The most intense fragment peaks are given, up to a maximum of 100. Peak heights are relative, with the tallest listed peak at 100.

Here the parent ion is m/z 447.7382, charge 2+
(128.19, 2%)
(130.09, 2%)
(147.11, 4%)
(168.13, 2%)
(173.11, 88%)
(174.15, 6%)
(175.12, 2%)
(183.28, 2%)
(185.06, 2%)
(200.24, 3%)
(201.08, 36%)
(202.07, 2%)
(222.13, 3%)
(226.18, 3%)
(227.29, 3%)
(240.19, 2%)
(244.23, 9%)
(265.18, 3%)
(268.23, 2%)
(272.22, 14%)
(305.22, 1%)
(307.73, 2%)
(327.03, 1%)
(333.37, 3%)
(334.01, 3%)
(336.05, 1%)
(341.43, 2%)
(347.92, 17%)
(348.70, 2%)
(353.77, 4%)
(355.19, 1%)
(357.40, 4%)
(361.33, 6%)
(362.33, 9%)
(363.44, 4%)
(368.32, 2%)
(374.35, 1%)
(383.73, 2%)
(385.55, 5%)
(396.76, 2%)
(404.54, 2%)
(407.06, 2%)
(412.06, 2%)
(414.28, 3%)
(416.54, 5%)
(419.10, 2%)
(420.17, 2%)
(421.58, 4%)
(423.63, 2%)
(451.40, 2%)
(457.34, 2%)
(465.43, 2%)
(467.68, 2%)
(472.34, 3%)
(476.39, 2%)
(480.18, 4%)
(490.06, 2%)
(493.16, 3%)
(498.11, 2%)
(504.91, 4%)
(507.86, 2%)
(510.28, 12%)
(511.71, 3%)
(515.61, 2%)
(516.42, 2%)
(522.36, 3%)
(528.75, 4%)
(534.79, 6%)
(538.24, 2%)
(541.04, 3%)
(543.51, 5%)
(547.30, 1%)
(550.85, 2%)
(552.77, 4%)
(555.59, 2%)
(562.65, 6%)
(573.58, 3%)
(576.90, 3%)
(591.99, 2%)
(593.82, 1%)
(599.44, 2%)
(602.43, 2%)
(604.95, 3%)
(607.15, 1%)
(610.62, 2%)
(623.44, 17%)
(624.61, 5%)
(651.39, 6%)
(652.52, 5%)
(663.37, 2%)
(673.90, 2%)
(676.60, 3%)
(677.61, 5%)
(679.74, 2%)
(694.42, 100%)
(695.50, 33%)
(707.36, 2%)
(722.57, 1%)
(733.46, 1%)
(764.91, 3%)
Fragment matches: 147.11: y1; 510.28: y4; 623.44: y5; 694.42: y6; 347.92: y6++; 201.08: b2; 272.22: b3; 522.36: b5; 651.39: b6; 226.18: y2-H2O; 173.11: a2; 244.23: y2 or a3; 624.61: y5 isotope; 695.50: y6 isotope
Proposed peptides: {"SIAIHEPQ": 0.99}
Precursor error: +1.3 ppm
Matched intensity: 60%
Bond coverage: 6 of 7
Cleavage: one end was not made by the enzyme
Order taken from the database: S1-I2

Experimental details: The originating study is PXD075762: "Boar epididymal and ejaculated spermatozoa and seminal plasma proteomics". The sample analysed here came from Sus scrofa domesticus. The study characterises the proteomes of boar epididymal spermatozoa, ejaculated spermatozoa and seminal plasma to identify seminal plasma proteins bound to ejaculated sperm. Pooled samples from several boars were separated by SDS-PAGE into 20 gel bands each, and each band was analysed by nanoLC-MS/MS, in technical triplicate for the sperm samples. Conditions of this sample: strain: Pietrain; material: epididymal spermatozoa; health: mature fertile; fraction: gel band 18; extract: SDS extraction, SDS-PAGE in-gel tryptic digest. Protein cleavage by trypsin. Instrument and fragmentation method: LTQ Orbitrap Velos, CID. Fragment masses are of low resolution, good to about 0.5 m/z.